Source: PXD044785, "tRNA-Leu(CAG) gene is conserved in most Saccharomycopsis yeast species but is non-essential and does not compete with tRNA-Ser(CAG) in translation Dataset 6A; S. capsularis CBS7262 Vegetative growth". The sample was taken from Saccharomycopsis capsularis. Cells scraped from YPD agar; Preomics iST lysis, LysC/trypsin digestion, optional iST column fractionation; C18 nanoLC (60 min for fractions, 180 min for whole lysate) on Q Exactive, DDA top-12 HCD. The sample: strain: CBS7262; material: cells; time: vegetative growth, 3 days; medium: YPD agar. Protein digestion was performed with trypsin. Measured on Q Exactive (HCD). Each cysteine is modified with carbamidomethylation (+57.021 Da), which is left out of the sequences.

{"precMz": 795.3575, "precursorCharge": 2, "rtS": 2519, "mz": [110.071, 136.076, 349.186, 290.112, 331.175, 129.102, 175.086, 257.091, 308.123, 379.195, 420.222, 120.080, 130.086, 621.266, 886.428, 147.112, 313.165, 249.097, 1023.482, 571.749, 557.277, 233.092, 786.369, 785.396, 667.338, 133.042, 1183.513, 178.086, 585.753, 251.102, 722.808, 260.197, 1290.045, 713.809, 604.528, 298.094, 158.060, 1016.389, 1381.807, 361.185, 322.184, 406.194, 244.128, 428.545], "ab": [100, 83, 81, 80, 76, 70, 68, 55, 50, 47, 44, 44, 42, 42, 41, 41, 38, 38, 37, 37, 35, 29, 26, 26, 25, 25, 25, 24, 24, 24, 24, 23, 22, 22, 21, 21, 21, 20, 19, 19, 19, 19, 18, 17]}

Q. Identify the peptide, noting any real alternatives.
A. YSGVCHTDLHAW[+15.9949]K [probable]

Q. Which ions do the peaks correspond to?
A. imm. H 110.071 | y1-H2O+ 129.102 | y1-NH3+ 130.086 | imm. C(cam) 133.042 | imm. Y 136.076 | y1+ 147.112 | b2-H2O+ 233.092 | internal-SGV 244.128 | b2+ 251.102 | b3-H2O+ 290.112 | internal-CH 298.094 | b3+ 308.123 | internal-LHA 322.184 | y2-H2O+ 331.175 | y2+ 349.186 | y3+ 420.222 | y4+ 557.277 | b10++ 585.753 | b11++ 621.266 | y6+ 785.396 | parent-H2O++ 786.369 | y7+ 886.428 | y8+ 1023.482 | y9+ 1183.513

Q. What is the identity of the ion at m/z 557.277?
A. m/z 557.277: y4+, the last 4 residues (HAWK), charge 1+.

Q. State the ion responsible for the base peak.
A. mz=110.071; ion=imm. H; description=the immonium ion of histidine

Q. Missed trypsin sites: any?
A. Zero.

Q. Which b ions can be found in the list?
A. b2, b3, b10 and b11.